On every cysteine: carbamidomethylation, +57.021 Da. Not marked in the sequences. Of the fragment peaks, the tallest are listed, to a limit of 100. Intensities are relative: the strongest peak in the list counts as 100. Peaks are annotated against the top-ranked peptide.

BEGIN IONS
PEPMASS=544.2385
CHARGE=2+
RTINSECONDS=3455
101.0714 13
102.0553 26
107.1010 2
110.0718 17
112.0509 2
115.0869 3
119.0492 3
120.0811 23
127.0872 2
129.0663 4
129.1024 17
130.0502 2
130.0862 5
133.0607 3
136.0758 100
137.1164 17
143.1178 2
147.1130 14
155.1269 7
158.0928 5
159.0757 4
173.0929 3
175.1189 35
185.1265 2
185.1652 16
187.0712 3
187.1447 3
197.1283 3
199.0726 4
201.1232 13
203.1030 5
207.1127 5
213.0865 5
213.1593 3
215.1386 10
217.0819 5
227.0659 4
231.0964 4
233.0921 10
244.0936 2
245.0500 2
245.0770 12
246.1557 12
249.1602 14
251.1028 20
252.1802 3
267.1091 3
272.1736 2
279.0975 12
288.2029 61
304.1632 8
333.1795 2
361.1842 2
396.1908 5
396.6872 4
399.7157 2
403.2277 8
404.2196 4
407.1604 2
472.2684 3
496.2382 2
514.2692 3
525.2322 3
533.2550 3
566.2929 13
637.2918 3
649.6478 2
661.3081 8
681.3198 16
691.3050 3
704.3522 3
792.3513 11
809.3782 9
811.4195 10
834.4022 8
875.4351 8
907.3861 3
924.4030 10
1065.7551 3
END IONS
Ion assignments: 101.07 Q immonium, 136.08 Y immonium, 158.09 y1-NH3, 175.12 y1, 244.09 internal-DQ, 251.10 a2, 279.10 b2, 288.20 y2, 396.19 y6-H2O 2+, 403.23 y3, 407.16 b3, 566.29 y4, 681.32 y5, 792.35 y6-NH3, 809.38 y6, 907.39 y7-NH3, 924.40 y7
Match: YDQN[Deamidated]YDIR (0.99)
PTMs: deamidation on N4
Matched intensity: 46%
Bond coverage: 7 of 7
Measured neutral mass: 1086.462 Da
Residues whose order the peaks leave open: none

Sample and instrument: Species: Homo sapiens. Digestion: trypsin. Fragmentation technique: HCD.